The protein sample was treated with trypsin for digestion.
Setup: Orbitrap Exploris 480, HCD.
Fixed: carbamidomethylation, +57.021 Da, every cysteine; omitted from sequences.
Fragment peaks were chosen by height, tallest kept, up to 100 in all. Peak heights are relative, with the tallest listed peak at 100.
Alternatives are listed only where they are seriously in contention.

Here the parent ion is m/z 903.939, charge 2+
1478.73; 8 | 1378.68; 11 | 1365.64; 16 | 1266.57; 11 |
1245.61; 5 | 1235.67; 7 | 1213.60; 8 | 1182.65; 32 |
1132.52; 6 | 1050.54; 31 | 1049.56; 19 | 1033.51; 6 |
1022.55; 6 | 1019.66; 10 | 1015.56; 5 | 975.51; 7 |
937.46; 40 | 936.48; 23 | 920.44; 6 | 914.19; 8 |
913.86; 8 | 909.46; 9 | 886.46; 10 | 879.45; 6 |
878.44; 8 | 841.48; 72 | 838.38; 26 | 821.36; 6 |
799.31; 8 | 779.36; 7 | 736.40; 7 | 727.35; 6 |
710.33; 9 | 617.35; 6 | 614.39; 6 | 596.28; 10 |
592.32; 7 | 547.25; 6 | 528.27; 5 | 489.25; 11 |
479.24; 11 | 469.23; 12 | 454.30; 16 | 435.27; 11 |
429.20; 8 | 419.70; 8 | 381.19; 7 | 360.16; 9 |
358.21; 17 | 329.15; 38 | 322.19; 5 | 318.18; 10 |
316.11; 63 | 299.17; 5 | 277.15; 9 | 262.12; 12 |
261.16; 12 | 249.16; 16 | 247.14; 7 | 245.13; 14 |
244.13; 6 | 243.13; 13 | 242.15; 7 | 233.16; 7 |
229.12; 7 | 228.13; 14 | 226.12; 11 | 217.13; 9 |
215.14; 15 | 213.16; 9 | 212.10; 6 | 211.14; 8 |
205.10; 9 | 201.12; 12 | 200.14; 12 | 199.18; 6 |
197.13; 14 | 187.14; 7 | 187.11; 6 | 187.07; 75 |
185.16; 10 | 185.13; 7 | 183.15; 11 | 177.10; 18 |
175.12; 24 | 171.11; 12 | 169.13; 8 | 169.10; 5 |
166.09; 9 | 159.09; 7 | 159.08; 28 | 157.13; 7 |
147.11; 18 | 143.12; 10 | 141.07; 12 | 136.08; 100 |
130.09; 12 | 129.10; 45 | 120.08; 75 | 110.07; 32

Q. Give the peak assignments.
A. Imm-H = 110.07, Imm-F = 120.08, Imm-Y = 136.08, a2 = 159.08, y1 = 166.09, b2 = 187.07, b3 = 316.11, y2 = 329.15, internal LPF = 358.21, internal PFD = 360.16, b4 = 429.20, internal EELP = 469.23, internal VHNQ = 479.24, internal PFDVH = 596.28, internal PFDVHN = 710.33, b11 = 1266.57, b12 = 1365.64, y11 = 1378.68, b13 = 1478.73

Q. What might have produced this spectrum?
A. GEELPFDVHNQVIYF, probability 99%

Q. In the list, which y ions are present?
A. y1, y2 and y11.

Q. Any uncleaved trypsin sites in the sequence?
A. No, none.

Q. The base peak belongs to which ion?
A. mz=136.08; ion=Imm-Y; description=the immonium ion of tyrosine